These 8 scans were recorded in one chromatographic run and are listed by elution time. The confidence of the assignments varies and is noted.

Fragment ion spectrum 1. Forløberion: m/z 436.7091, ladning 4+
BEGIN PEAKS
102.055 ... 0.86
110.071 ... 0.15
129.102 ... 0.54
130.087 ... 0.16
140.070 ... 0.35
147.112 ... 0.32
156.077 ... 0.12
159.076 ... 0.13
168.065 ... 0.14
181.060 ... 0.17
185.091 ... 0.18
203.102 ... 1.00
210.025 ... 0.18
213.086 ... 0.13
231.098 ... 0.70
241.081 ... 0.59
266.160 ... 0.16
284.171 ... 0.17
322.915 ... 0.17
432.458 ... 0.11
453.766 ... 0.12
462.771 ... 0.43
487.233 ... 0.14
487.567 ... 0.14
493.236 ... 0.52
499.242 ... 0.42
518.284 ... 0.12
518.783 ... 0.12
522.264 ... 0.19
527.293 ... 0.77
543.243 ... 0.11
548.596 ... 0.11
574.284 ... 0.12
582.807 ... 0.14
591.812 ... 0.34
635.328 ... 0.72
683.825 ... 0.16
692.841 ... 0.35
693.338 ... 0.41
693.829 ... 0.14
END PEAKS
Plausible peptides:
  TEEDSEEVREQKHK, probability 99%
Protein match: Hsp90 co-chaperone Cdc37 (CDC37, Q16543)
Location: 136-149
Neutral mass: 1742.807 Da
Interpreted peaks: immonium E at 102.06, immonium H at 110.07, y(1)-H2O at 129.10, y(1)-NH3 at 130.09, y(1) at 147.11, a(2) at 203.10, b(2)-H2O at 213.09, b(2) at 231.10, y(2)-H2O at 266.16, y(2) at 284.17, y(7)-H2O^2 at 453.77, y(7)^2 at 462.77, y(8)-H2O^2 at 518.28, y(8)-NH3^2 at 518.78, y(8)^2 at 527.29, y(9)-H2O^2 at 582.81, y(9)^2 at 591.81, y(10)^2 at 635.33, y(11)^2 at 692.84, y(11)^2 isotope at 693.34

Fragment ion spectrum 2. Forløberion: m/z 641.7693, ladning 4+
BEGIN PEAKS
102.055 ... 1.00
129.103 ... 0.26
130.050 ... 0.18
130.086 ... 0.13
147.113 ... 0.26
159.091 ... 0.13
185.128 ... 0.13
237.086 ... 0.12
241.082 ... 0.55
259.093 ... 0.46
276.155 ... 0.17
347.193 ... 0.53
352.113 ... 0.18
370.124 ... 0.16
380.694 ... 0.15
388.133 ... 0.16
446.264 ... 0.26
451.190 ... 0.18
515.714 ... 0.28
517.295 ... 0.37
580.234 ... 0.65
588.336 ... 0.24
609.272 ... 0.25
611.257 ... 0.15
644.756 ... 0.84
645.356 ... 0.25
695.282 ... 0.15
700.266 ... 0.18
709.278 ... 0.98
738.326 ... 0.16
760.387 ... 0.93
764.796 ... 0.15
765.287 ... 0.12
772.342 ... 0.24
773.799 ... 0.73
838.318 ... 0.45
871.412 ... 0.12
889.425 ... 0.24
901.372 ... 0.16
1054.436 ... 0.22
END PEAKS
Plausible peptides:
  GREEHYEEEEEEEEDGAAVAEK, probability 99%
Protein match: Golgi integral membrane protein 4 (GOLIM4, O00461)
Location: 668-689
Neutral mass: 2563.048 Da
Interpreted peaks: immonium E at 102.06, y(1)-H2O at 129.10, y(1)-NH3 at 130.09, y(1) at 147.11, EE-H2O internal at 241.08, EE internal at 259.09, y(2) at 276.16, y(3) at 347.19, EEE-H2O internal at 370.12, y(8)^2 at 380.69, EEE internal at 388.13, y(4) at 446.26, b(7)^2 at 451.19, b(8)^2 at 515.71, y(5) at 517.30, b(9)^2 at 580.23, y(6) at 588.34, b(5) at 609.27, b(10)^2 at 644.76, y(7) at 645.36, b(11)-H2O^2 at 700.27, b(11)^2 at 709.28, y(8) at 760.39, b(12)-H2O^2 at 764.80, b(12)-NH3^2 at 765.29, b(6) at 772.34, b(12)^2 at 773.80, b(13)^2 at 838.32, y(9)-H2O at 871.41, y(9) at 889.43, b(7) at 901.37

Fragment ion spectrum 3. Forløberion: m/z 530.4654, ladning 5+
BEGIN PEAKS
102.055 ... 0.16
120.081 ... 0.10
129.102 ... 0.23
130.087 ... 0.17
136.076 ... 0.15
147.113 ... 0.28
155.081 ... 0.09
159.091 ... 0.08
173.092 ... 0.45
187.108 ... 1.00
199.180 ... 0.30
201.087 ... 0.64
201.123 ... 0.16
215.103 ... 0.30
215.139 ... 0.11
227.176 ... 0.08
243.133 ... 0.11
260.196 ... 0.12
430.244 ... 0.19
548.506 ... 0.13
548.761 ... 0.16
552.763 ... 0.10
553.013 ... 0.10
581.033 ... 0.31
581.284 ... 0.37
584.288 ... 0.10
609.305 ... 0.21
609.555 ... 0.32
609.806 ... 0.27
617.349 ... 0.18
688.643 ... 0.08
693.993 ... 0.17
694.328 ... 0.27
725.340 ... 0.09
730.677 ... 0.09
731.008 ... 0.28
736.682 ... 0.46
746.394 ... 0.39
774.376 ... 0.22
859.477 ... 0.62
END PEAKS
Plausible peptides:
  DVLLQVDDERRNAEQYKDQADK, probability 90%
Protein match: Myosin-9 (MYH9, P35579)
Location: 1846-1867
Neutral mass: 2647.291 Da
Interpreted peaks: immonium E at 102.06, y(1)-H2O at 129.10, y(1)-NH3 at 130.09, immonium Y at 136.08, y(1) at 147.11, a(2) at 187.11, b(2) at 215.10, y(14)^3 at 584.29, y(17)^3 at 693.99, y(17)^3 isotope at 694.33, y(18)^3 at 736.68, y(19)^3 at 774.38

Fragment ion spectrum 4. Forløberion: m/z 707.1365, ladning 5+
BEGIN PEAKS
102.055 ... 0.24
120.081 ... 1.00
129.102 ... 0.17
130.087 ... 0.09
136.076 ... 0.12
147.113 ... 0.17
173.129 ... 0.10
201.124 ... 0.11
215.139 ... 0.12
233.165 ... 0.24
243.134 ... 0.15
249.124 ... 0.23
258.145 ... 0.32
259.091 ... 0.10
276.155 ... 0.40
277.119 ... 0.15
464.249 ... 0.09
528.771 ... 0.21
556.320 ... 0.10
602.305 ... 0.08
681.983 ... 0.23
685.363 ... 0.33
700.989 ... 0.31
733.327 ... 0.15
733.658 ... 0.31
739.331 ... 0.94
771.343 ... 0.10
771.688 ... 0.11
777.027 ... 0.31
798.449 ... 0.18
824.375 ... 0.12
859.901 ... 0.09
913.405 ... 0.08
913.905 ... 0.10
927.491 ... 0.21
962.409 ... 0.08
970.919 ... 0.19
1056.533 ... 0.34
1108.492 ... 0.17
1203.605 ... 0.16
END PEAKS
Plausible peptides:
  TNRLAELEEFIN[Deamidated]GPNNAHIQQVGDRC[Carbamidomethyl]YDEK, probability 60%
  TNRLAELEEFINGPNN[Deamidated]AHIQQVGDRC[Carbamidomethyl]YDEK, probability 15%
  TNRLAELEEFINGPN[Deamidated]NAHIQQVGDRC[Carbamidomethyl]YDEK, probability 10%
These differ only in where the modification sits.
Protein match: Clathrin heavy chain 1 (CLTC, Q00610)
Location: 1180-1209
Neutral mass: 3530.646 Da
Interpreted peaks for the leading candidate: immonium E at 102.06, immonium F at 120.08, y(1)-H2O at 129.10, y(1)-NH3 at 130.09, immonium Y at 136.08, y(1) at 147.11, EL-CO internal at 215.14, EL internal at 243.13, EF-CO internal at 249.12, y(2)-H2O at 258.15, EE internal at 259.09, y(2) at 276.16, EF internal at 277.12, b(8)^2 at 464.25, b(9)^2 at 528.77, b(5) at 556.32, b(10)^2 at 602.31, y(17)^3 at 681.98, b(6) at 685.36, y(18)^3 at 700.99, y(19)^3 at 739.33, y(20)^3 at 777.03, b(7) at 798.45, y(13)^2 at 824.38, y(14)^2 at 859.90, b(8) at 927.49, b(9) at 1056.53, y(19)^2 at 1108.49, b(10) at 1203.61

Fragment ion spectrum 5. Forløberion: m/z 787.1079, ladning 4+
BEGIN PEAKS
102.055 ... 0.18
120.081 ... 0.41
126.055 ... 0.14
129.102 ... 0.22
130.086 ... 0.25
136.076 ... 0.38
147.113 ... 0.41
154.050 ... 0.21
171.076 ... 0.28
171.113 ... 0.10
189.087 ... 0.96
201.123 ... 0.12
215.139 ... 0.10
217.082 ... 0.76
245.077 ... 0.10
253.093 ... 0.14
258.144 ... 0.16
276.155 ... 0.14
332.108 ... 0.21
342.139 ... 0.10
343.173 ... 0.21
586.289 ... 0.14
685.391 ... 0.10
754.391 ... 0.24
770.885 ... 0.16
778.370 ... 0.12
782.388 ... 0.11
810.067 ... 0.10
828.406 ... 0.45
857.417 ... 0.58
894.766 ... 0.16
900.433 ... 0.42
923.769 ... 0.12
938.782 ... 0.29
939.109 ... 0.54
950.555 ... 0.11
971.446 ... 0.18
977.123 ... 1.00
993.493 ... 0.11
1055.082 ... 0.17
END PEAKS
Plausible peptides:
  SEDDESGAGELTREELRQIAEEDFYEK, probability 90%
Protein match: DNA replication licensing factor MCM7 (MCM7, P33993)
Location: 309-335
Neutral mass: 3144.402 Da
Interpreted peaks: immonium E at 102.06, immonium F at 120.08, y(1)-H2O at 129.10, y(1)-NH3 at 130.09, immonium Y at 136.08, y(1) at 147.11, a(2) at 189.09, LT internal at 215.14, b(2) at 217.08, ED internal at 245.08, y(2)-H2O at 258.14, y(2) at 276.16, b(3) at 332.11, y(4) at 586.29, y(12)^2 at 770.89, y(21)^3 at 828.41, y(22)^3 at 857.42, y(23)^3 at 900.43, y(24)^3 at 938.78, y(24)^3 isotope at 939.11, y(25)^3 at 977.12

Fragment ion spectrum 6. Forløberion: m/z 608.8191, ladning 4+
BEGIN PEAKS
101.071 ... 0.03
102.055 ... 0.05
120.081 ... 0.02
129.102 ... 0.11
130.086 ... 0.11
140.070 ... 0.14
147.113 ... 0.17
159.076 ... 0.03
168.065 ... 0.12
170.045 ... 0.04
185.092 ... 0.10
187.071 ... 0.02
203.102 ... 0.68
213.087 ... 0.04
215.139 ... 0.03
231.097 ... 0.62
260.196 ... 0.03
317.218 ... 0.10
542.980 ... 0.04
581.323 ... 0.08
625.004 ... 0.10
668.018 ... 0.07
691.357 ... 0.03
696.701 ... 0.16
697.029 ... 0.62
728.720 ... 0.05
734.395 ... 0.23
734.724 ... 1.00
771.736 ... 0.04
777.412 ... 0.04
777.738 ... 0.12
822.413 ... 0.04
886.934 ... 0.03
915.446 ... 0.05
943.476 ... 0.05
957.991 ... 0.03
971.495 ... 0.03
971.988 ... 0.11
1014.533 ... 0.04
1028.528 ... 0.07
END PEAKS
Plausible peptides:
  TEISEMNRN[Deamidated]ISRLQAEIEGLK, probability 30%
  TEISEMN[Deamidated]RNISRLQAEIEGLK, probability 30%
  TEISEMNRNISRLQ[Deamidated]AEIEGLK, probability 20%
  TEISEMNRNISRLQAEIEGLK picked at isotope +1, probability 5%
Protein match: Keratin, type II cytoskeletal 8 (KRT8, P05787)
Location: 305-325
Neutral mass: 2431.247 Da
Interpreted peaks for the leading candidate: immonium Q at 101.07, immonium E at 102.06, y(1)-H2O at 129.10, y(1)-NH3 at 130.09, y(1) at 147.11, EG-CO internal at 159.08, EG internal at 187.07, a(2) at 203.10, b(2)-H2O at 213.09, b(2) at 231.10, y(2) at 260.20, y(3) at 317.22, y(15)^3 at 581.32, y(16)^3 at 625.00, y(17)^3 at 668.02, y(18)^3 at 697.03, y(19)^3 at 734.72, y(20)^3 at 777.74

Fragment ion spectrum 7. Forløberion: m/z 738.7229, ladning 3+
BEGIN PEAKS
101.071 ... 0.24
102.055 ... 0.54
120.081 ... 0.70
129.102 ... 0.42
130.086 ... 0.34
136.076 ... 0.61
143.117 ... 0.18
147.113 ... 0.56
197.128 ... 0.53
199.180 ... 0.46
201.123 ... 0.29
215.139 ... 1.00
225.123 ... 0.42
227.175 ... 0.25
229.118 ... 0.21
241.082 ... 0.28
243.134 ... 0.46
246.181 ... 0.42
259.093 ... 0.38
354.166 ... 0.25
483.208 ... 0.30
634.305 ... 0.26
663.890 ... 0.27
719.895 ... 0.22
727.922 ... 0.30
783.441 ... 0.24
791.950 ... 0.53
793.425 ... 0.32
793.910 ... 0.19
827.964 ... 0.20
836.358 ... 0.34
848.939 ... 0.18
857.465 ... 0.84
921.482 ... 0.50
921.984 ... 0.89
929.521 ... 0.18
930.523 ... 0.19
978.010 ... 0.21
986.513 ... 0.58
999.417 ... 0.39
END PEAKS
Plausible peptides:
  ELEEMQQRLQEALQLEVK, probability 99%
Protein match: Differentially expressed in FDCP 6 homolog (DEF6, Q9H4E7)
Location: 430-447
Neutral mass: 2213.147 Da
Interpreted peaks: immonium Q at 101.07, a(1) at 102.06, y(1)-H2O at 129.10, y(1)-NH3 at 130.09, y(1) at 147.11, EV-CO internal at 201.12, a(2) at 215.14, b(2)-H2O at 225.12, EV internal at 229.12, EE-H2O internal at 241.08, b(2) at 243.13, y(2) at 246.18, EE internal at 259.09, b(3)-H2O at 354.17, b(4)-H2O at 483.21, b(10)-H2O^2 at 634.31, y(11)^2 at 663.89, y(12)^2 at 727.92, y(13)-NH3^2 at 783.44, y(13)^2 at 791.95, y(14)^2 at 857.47, y(15)^2 at 921.98, y(8) at 929.52, y(8) isotope at 930.52, y(16)^2 at 986.51

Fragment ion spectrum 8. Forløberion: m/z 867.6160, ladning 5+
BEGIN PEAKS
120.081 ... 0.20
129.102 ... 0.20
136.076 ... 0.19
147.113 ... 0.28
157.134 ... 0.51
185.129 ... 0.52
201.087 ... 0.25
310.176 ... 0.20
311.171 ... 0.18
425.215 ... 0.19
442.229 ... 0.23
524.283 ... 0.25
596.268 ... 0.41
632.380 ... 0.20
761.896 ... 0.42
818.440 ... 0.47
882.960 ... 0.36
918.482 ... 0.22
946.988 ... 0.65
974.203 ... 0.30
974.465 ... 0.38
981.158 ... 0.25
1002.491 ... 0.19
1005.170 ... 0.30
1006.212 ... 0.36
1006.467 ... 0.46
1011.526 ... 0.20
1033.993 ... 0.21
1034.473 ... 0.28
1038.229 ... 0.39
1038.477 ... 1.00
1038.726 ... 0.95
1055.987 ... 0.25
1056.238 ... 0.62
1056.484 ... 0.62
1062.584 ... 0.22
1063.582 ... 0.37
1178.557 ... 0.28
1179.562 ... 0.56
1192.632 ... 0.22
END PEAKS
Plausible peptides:
  LAEQAERYDDMATC[Carbamidomethyl]MKAVTEQGAELSNEERNLLSVAYK, probability 90%
Protein match: 14-3-3 protein theta (YWHAQ, P27348)
Location: 12-49
Neutral mass: 4333.044 Da
Interpreted peaks: y(1)-H2O at 129.10, immonium Y at 136.08, y(1) at 147.11, a(2) at 157.13, b(2) at 185.13, y(2) at 310.18, b(4) at 442.23, b(10)^2 at 596.27, y(13)^2 at 761.90, y(14)^2 at 818.44, y(15)^2 at 882.96, y(16)^2 at 918.48, y(17)^2 at 946.99, y(26)^3 at 981.16, y(31)^3 at 1179.56

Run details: Source species: Homo sapiens. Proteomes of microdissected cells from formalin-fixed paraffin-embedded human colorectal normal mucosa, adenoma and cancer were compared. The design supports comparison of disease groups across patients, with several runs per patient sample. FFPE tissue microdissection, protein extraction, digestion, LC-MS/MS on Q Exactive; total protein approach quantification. Sample conditions: material: colorectal tissue, microdissected cells (FFPE); clinical group: adenoma. Enzymatic digestion was performed using trypsin. The technique used to fragment the peptides was HCD.